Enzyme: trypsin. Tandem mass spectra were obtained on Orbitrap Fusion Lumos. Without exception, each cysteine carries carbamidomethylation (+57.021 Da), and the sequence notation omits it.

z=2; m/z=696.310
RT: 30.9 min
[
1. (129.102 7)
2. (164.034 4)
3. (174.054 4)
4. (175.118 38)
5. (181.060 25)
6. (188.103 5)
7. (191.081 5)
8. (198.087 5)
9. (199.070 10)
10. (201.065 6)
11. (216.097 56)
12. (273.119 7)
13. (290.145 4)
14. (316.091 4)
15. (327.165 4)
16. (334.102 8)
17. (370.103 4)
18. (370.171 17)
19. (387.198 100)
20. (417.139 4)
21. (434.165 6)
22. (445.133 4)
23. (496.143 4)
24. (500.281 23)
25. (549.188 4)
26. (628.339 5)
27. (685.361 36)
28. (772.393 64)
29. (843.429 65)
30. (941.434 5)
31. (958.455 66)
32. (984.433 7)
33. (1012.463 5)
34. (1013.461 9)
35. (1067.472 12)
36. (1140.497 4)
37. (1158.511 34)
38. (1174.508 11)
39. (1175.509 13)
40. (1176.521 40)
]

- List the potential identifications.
  1. SQW(diox)DASGQIPDR (high, 90%)

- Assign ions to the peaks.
  y1 at 175.118, a2 at 188.103, b2-H2O at 198.087, b2-NH3 at 199.070, b2 at 216.097, y2-NH3 at 273.119, y2 at 290.145, int. W(diox)D at 334.102, y3-NH3 at 370.171, y3 at 387.198, b3-NH3 at 417.139, b3 at 434.165, y4 at 500.281, b4 at 549.188, y5 at 628.339, y6 at 685.361, y7 at 772.393, y8 at 843.429, y9-NH3 at 941.434, y9 at 958.455, y10-H2O at 1158.511, y10 at 1176.521

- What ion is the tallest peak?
  Peak at m/z 387.198, assigned y3: the last 3 residues (PDR), charge 1+.

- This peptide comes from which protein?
  TonB-dependent receptor (Fjoh_3901, A5FD15), residues 302 to 313.